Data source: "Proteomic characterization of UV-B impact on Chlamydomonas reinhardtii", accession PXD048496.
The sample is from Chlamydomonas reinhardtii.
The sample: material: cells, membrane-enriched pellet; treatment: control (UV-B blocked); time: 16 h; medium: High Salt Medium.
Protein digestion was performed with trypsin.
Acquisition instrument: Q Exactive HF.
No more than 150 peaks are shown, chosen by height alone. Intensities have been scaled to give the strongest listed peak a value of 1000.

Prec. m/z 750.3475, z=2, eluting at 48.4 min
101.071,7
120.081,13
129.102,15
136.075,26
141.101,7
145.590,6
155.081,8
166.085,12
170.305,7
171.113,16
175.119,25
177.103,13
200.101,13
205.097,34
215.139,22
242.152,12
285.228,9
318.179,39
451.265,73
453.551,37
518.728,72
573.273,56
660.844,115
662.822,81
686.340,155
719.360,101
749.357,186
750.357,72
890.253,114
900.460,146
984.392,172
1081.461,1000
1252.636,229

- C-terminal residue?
  Arginine, R.

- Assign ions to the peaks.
  175.119 is y1 | 451.265 is y3 | 1081.461 is y8 | 205.097 is b2 | 318.179 is b3 | 177.103 is a2 | 215.139 is int. LT | 120.081 is imm. F | 136.075 is imm. Y

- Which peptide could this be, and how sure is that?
  GFLTPEEC(+57.02)DYIR, probability 0.99